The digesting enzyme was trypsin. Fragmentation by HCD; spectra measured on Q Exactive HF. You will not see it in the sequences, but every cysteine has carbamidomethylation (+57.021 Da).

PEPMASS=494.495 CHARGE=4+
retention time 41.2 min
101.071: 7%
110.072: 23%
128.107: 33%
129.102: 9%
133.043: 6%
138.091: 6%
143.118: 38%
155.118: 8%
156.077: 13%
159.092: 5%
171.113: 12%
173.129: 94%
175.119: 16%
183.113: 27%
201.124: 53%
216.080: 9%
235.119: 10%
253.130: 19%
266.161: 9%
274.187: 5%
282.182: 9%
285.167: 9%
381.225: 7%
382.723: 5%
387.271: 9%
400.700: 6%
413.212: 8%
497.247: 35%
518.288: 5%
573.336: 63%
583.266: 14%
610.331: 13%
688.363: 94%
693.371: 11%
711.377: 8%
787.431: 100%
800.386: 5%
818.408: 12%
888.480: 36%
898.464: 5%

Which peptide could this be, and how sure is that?
RQPDLTVCMEQVHKPH
Certainty: 99%

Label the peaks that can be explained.
mz,ion
101.071,imm(Q)
110.072,imm(H)
133.043,imm(C(cam))
156.077,y1
235.119,y2-18
253.130,y2
285.167,b2
381.225,y3
497.247,b4
518.288,y4
583.266,y9^2
610.331,b5
693.371,b6-18
711.377,b6

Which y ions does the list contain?
y1, y2, y3, y4 and y9.